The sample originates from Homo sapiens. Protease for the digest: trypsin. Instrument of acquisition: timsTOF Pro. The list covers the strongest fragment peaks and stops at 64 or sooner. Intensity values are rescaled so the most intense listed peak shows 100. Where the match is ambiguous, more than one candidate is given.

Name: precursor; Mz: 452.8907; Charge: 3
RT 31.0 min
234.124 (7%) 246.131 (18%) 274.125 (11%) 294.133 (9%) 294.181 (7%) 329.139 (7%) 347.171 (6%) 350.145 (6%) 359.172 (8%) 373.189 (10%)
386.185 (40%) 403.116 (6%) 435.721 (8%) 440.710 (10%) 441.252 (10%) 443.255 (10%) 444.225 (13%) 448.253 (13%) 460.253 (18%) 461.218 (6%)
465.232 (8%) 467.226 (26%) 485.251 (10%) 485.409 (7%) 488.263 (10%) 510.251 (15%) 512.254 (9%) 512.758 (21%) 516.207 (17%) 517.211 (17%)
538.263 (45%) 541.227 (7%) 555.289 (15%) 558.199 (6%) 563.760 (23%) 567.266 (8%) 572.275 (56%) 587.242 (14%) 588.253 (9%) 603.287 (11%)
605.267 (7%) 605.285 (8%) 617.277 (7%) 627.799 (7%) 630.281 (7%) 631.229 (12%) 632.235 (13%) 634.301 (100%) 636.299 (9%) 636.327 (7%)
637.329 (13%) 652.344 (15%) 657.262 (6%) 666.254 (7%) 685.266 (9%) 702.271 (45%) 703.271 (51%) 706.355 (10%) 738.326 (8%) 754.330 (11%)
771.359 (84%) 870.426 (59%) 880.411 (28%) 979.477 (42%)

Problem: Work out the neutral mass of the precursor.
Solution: 1355.650 Da, the result of (m/z minus 1.00728) times 3.

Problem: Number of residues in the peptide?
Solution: The peptide has 11 residues.

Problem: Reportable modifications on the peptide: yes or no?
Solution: The answer is yes: propionamide on C3 and propionamide on C7.

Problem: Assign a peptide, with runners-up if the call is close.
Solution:
#1 NVC[Propionamide]VVHC[Propionamide]LDGR	confident

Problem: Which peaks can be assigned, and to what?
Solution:
- 347.171: y3
- 373.189: int(VC[Propionamide]V)
- 386.185: y6++
- 435.721: y7++
- 460.253: y4
- 485.251: y8++
- 510.251: int(C[Propionamide]VVH)
- 563.760: y9-NH3++
- 572.275: y9++
- 617.277: y5-NH3
- 634.301: y5
- 754.330: y6-NH3
- 771.359: y6
- 870.426: y7

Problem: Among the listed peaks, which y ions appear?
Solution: y3, y4, y5, y6, y7, y8 and y9.

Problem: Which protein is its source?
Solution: Auxilin (DNAJC6, O75061), residues 158 to 168.

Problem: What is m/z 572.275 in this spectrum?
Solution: Ion: y9++. m/z: 572.275. Corresponds to the last 9 residues (CVVHCLDGR), charge 2+.

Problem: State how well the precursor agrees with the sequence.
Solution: The computed m/z is 452.8886; the error is therefore +4.7 ppm.